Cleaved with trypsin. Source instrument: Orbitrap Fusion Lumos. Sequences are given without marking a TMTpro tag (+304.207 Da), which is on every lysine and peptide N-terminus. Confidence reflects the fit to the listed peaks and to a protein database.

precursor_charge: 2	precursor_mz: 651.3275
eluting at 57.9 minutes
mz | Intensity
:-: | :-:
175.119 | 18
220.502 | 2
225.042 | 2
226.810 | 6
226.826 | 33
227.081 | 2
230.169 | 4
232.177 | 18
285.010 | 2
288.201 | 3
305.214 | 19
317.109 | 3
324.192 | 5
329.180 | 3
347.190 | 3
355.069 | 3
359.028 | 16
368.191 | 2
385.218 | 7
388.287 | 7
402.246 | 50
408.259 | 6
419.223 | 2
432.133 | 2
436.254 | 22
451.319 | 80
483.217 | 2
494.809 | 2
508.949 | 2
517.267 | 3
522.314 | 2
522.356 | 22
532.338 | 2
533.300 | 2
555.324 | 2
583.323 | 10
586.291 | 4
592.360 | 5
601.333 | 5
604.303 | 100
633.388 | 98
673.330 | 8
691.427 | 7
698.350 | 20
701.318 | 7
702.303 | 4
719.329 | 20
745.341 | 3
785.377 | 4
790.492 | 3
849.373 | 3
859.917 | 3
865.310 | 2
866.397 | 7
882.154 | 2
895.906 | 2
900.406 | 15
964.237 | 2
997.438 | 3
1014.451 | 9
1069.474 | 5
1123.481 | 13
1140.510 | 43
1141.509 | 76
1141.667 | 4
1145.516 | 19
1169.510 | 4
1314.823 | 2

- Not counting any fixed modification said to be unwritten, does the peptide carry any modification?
  Yes, as follows: deamidation on N3.

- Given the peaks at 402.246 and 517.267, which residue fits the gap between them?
  gap=115.021; residue=aspartate (D); residue mass=115.027

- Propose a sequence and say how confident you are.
  MFN(+0.98)SDNLR (confidence 99%)

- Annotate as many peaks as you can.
  175.119: y1
288.201: y2
305.214: tag ion
317.109: int(SDN)
385.218: y3-17
402.246: y3
408.259: a1
432.133: int(N(+0.98)SDN)
436.254: b1
517.267: y4
555.324: a2
583.323: b2
586.291: y5-18
604.303: y5
698.350: b3
701.318: y6-18
702.303: y6-17
719.329: y6
785.377: b4
849.373: y7-17
866.397: y7
900.406: b5
1014.451: b6

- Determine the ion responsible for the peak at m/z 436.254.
  What appears at m/z 436.254 is b1, namely the first residue (M), charge 1+.

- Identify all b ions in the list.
  b1, b2, b3, b4, b5 and b6.

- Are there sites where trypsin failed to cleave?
  The peptide contains none.